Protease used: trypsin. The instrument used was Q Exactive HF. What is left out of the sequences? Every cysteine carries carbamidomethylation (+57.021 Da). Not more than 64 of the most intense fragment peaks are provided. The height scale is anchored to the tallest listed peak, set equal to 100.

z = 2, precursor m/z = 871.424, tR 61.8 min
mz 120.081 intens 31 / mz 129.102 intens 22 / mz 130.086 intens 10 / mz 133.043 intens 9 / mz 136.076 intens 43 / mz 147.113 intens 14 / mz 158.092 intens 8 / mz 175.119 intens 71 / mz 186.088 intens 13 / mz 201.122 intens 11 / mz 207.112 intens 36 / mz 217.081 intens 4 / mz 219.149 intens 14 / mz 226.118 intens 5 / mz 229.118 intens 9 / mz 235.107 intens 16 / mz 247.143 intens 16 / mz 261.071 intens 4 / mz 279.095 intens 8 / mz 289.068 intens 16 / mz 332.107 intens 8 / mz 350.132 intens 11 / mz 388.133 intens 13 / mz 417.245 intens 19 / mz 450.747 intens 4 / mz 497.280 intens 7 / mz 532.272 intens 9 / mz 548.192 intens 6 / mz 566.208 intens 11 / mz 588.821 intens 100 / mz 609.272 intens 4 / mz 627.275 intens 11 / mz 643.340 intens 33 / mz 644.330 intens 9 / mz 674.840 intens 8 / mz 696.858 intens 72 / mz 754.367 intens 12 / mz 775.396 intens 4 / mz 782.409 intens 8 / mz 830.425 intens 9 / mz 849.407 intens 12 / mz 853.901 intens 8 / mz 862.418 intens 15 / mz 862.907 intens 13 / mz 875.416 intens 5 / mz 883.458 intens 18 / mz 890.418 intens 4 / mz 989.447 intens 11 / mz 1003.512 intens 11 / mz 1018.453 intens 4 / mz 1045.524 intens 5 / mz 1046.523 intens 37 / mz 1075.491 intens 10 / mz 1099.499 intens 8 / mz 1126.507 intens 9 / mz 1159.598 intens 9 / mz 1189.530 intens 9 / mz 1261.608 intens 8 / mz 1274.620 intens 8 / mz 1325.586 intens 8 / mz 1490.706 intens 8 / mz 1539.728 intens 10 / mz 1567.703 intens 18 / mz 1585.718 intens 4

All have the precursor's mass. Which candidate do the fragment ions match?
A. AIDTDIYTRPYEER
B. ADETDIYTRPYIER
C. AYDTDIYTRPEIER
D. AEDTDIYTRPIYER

C: AYDTDIYTRPEIER.

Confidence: high
Matched peaks: 136.076: Y immonium, 158.092: y1-NH3, 175.119: y1, 201.122: internal DI-CO, 207.112: a2, 217.081: internal DT, 229.118: internal DI, 235.107: b2, 279.095: internal YD, 332.107: internal DTD, 350.132: b3, 417.245: y3, 450.747: y7 2+, 532.272: y8 2+, 548.192: b5-H2O, 566.208: b5, 588.821: y9 2+, 643.340: y5, 696.858: y11 2+, 754.367: y12 2+, 782.409: y6-NH3, 862.418: precursor-H2O 2+, 862.907: precursor-NH3 2+, 883.458: y7-NH3, 1045.524: y8-H2O, 1046.523: y8-NH3, 1099.499: b9, 1159.598: y9-NH3, 1274.620: y10-NH3, 1325.586: b11, 1490.706: y12-NH3, 1539.728: a13, 1567.703: b13